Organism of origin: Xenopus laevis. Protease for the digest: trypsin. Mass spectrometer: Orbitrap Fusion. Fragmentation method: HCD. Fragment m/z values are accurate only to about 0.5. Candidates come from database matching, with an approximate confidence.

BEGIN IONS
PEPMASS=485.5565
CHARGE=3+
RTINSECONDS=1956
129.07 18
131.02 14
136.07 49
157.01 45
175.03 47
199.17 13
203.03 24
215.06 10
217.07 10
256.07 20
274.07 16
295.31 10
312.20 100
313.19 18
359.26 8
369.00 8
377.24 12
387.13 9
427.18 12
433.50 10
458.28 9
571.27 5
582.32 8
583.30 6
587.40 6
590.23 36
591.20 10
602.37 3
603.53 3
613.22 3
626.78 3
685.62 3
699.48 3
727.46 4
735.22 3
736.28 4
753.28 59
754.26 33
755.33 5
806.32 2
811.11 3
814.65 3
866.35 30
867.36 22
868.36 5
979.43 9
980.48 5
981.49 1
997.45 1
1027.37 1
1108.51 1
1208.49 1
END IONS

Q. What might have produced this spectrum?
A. {"SDGSELLYYDHR": 0.99}

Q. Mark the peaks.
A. 312.20 y_2, 427.18 y_3, 590.23 y_4, 753.28 y_5, 377.24 y_5^2+, 866.35 y_6, 979.43 y_7, 1108.51 y_8, 626.78 y_10^2+, 203.03 b_2, 295.31 b_6^2+, 735.22 y_5-H2O, 736.28 y_5-NH3, 571.27 b_6-H2O, 157.01 y_1-H2O or y_2^2+, 175.03 y_1 or a_2, 433.50 b_8^2+ or y_6^2+, 136.07 immonium Y, 591.20 y_4 isotope, 754.26 y_5 isotope, 980.48 y_7 isotope

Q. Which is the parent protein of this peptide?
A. Cytochrome c oxidase subunit 4 (XELAEV_18046381mg, A0A974H0J7), residues 36 to 47; the same sequence is also encoded elsewhere (other genes: 2).

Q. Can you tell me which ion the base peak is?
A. For m/z 312.20, the assignment is y_2: the last 2 residues (HR), charge 1+.

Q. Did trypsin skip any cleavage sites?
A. No, none.

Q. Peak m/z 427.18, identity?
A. Peak at m/z 427.18, assigned y_3: the last 3 residues (DHR), charge 1+.